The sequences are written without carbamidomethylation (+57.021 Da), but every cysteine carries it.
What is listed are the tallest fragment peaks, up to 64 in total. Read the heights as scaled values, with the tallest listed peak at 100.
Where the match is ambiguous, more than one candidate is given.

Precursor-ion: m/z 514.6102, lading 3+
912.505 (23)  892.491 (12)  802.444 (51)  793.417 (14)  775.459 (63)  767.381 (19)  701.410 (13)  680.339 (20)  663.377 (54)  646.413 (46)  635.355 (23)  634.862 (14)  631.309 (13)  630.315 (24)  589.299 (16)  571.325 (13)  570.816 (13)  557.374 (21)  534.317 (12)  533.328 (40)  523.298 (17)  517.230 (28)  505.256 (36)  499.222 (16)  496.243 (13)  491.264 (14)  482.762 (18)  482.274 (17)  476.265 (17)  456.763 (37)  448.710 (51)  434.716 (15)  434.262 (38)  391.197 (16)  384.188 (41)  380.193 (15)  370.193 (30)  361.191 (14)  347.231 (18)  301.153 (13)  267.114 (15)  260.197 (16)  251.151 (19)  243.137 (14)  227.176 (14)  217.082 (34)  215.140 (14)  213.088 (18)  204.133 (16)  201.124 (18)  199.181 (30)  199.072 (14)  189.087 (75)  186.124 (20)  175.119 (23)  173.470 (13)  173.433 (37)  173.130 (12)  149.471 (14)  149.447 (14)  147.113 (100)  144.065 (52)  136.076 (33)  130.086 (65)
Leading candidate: DTGKDLHELVSSIK
Match confidence: 0.99
Modified residues: none
Elemental formula: C66H112N18O24
Precursor mass error: -0.6 ppm
Explained intensity: 60%
Cleavages seen: 12 of 13
Source protein: Phosphoglucosamine mutase (glmM, Q8R6A7)
Residues: 358-371
Organism: Fusobacterium nucleatum
Observed mass: 1540.809 Da
Peaks accounted for: 147.11 (y1), 189.09 (a2), 130.09 (y1-NH3), 775.46 (y7), 663.38 (y12++), 448.71 (b8++), 646.41 (y6), 384.19 (b7++), 533.33 (y5), 434.26 (y4), 456.76 (y8++), 505.26 (b9++), 217.08 (b2), 517.23 (b5), 630.32 (b6), 912.51 (y8), 186.12 (int GK), 251.15 (int LH), 767.38 (b7), 347.23 (y3), 201.12 (int SI), 499.22 (b5-H2O), 260.20 (y2), 589.30 (b11-H2O++), 380.19 (int LHE), 634.86 (y11++), 199.07 (b2-H2O), 301.15 (int GKD), 570.82 (y10++), 496.24 (b9-H2O++), 173.13 (int SI-CO)

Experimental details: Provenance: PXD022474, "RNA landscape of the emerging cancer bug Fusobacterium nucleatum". Sample species: Fusobacterium nucleatum subsp. nucleatum ATCC 23726. Recorded for this sample: strain: ATCC 23726. The digestion used trypsin. Acquisition: HCD on Orbitrap Fusion.